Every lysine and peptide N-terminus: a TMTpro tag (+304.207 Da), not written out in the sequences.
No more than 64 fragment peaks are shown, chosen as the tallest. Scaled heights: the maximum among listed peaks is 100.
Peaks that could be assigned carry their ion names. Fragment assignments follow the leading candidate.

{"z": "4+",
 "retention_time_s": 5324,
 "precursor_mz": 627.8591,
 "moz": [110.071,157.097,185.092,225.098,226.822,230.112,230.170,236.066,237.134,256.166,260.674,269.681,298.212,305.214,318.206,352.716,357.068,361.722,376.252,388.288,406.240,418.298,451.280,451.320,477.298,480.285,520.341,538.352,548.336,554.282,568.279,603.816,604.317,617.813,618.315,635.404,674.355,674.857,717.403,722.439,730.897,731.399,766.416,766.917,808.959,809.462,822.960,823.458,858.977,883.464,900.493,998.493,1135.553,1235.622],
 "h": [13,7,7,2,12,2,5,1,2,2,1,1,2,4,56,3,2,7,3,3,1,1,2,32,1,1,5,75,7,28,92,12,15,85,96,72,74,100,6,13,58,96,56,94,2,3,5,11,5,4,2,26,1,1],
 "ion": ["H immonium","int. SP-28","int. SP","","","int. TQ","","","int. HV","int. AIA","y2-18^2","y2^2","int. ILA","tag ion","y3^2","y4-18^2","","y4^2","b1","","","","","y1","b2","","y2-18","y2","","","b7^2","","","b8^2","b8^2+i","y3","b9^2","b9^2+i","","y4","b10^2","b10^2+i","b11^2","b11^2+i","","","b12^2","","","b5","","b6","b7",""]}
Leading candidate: ATQMFDHVILAIAASPSK
Estimated confidence: very high, 99%
Elemental formula: C101[13C]14H188N24[15N]4O31S
Calculated mass: 2507.4067 Da
Precursor error: +0.2 ppm
Share of listed intensity explained: 90%
Backbone bonds with an ion: 14 of 17
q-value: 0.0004
Stretches of unproven order: Q3-F5

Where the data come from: Enzymatic digestion was performed using trypsin. The mass spectrometer was Orbitrap Fusion Lumos.